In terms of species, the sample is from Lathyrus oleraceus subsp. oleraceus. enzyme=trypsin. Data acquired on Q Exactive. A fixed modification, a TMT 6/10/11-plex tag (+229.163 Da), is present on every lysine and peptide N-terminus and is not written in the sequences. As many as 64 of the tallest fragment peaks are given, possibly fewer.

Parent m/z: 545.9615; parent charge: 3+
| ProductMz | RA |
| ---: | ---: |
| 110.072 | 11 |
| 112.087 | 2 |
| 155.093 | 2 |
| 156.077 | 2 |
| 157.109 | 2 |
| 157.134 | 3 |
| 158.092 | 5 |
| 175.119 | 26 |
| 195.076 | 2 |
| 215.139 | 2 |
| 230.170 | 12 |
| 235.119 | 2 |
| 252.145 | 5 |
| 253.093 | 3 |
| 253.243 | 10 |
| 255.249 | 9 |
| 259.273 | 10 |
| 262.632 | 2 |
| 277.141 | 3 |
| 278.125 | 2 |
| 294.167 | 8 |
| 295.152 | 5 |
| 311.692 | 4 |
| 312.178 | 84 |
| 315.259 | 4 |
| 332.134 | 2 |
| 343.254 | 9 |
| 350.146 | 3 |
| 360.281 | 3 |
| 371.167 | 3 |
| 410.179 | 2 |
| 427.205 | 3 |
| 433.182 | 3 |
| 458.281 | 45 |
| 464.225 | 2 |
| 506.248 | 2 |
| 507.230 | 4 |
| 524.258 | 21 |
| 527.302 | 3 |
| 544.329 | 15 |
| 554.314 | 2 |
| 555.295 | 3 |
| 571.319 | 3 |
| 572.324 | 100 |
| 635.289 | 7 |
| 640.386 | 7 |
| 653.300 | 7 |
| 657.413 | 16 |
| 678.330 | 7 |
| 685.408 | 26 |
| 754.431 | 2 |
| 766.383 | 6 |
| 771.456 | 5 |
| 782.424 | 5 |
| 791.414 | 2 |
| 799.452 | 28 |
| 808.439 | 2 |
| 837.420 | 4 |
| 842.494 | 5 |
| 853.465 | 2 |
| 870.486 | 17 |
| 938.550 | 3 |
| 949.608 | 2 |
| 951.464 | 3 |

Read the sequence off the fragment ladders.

The neutral mass of the precursor (m/z 545.9615, 3+) is 1634.863 Da.

y-ion series, C-terminus onward, starting at 19.018 (water plus a proton):
y1 175.119: +156.101 = R
y2 312.178: +137.059 = H
y3 427.205: +115.027 = D
y4 524.258: +97.053 = P
y5 653.300: +129.042 = E
y6 766.383: +113.083 = L/I
y7 837.420: +71.037 = A
y8 951.464: +114.044 = N
What remains between the final y ion and the whole peptide (MH+)? 684.41 = an unresolved gap

The b-ion series, read from the N-terminus, with a start of 1.007 (one proton):
b1 343.254: +342.247 = L/I with the terminal +229.16
b2 458.281: +115.027 = D
b3 572.324: +114.043 = N
b4 685.408: +113.084 = L/I
b5 799.452: +114.044 = N
b6 870.486: +71.034 = A

The matching peptide is LDNINALEPDHR; 1634.858 Da is its calculated mass. Note that the steps do not separate L from I.

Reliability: 0.99
Annotation: 110.07 -> Imm-H, 112.09 -> Imm-R-17, 157.11 -> y_1-18, 158.09 -> y_1-17, 175.12 -> y_1, 230.17 -> cleaved tag, 253.09 -> int. DH, 262.63 -> y_4^2, 294.17 -> y_2-18, 295.15 -> y_2-17, 312.18 -> y_2, 315.26 -> a_1, 343.25 -> b_1, 350.15 -> int. PDH, 410.18 -> y_3-17, 427.21 -> y_3, 458.28 -> b_2, 506.25 -> y_4-18, 507.23 -> y_4-17, 524.26 -> y_4, 544.33 -> a_3, 554.31 -> b_3-18, 555.30 -> b_3-17, 572.32 -> b_3, 635.29 -> y_5-18, 653.30 -> y_5, 657.41 -> a_4, 685.41 -> b_4, 766.38 -> y_6, 771.46 -> a_5, 782.42 -> b_5-17, 799.45 -> b_5, 837.42 -> y_7, 842.49 -> a_6, 853.47 -> b_6-17, 870.49 -> b_6, 951.46 -> y_8